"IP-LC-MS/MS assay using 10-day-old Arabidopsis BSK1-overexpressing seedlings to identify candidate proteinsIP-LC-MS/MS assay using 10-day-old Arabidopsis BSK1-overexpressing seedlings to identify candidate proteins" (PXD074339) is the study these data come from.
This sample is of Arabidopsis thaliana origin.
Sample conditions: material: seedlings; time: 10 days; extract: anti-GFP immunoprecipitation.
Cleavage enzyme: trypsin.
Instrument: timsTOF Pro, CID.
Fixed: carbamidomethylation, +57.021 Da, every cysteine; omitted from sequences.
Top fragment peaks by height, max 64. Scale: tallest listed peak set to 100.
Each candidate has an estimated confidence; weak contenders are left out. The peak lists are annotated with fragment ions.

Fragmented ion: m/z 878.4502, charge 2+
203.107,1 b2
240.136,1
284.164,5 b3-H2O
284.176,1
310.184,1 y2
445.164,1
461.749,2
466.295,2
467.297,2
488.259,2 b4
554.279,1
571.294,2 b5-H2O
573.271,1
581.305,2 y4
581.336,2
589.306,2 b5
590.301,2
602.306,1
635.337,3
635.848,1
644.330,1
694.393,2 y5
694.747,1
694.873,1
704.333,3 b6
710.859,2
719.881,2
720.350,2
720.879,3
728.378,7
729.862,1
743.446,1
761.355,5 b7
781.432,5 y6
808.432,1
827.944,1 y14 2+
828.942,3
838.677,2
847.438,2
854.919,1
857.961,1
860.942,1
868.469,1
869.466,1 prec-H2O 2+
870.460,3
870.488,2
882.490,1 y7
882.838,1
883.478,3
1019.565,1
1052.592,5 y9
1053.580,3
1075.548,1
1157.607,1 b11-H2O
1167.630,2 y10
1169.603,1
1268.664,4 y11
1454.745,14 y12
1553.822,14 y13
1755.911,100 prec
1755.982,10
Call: TTVWTDGLTSLDRYK - 0.99
Modifications: none
Formula: C78H122N20O26
Mass error: +1.1 ppm
Explained intensity: 68%
Bonds covered: 12 of 14
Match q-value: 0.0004
Precursor neutral mass: 1754.886 Da
Specificity: one end was not made by the enzyme